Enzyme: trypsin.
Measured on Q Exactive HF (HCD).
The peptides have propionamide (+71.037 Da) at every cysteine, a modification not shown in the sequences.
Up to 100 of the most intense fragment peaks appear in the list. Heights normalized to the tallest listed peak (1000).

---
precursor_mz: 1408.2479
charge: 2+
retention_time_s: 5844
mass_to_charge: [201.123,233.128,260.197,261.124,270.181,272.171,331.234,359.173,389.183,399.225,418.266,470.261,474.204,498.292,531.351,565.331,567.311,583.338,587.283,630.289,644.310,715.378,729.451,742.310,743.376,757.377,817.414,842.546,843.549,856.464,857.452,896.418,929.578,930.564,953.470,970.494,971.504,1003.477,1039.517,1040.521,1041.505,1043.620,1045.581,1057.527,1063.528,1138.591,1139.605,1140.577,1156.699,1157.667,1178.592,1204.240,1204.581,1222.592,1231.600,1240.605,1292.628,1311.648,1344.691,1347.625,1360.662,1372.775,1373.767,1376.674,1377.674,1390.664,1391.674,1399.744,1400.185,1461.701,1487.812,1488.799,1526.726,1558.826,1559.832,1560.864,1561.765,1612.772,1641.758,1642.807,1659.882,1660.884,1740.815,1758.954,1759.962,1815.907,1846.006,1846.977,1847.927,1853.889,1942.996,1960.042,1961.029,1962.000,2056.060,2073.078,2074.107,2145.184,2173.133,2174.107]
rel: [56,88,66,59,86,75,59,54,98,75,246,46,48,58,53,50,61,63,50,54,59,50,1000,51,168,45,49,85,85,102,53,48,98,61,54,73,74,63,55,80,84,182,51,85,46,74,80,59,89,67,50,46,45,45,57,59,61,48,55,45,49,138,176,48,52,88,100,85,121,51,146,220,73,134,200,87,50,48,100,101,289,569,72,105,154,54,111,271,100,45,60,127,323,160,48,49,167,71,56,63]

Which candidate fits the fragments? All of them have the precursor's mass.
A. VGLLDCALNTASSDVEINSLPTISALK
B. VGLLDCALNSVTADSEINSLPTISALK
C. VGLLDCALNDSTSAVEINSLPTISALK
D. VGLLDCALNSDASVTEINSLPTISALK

Option B: VGLLDCALNSVTADSEINSLPTISALK.

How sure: 99%
Fragment ions: 201.123 int. VT, 260.197 y2, 270.181 b3, 331.234 y3, 359.173 int. CAL, 399.225 int. GLLD, 418.266 y4, 470.261 int. PTISA, 474.204 int. LDCA, 498.292 b5, 531.351 y5, 715.378 a7, 729.451 y7, 743.376 b7, 842.546 y8, 843.549 y8 13C, 856.464 b8, 929.578 y9, 953.470 b9-NH3, 970.494 b9, 971.504 y19-H2O++, 1039.517 b10-H2O, 1040.521 b10-NH3, 1043.620 y10, 1057.527 b10, 1138.591 b11-H2O, 1156.699 y11, 1240.605 b12-NH3, 1311.648 b13-NH3, 1372.775 y13, 1373.767 y13 13C, 1399.744 parent-NH3++, 1487.812 y14, 1558.826 y15, 1559.832 y15 13C, 1641.758 b16-H2O, 1659.882 y16, 1660.884 y16 13C, 1758.954 y17, 1759.962 y17 13C, 1846.006 y18, 1942.996 y19-NH3, 1960.042 y19, 2056.060 y20-NH3, 2073.078 y20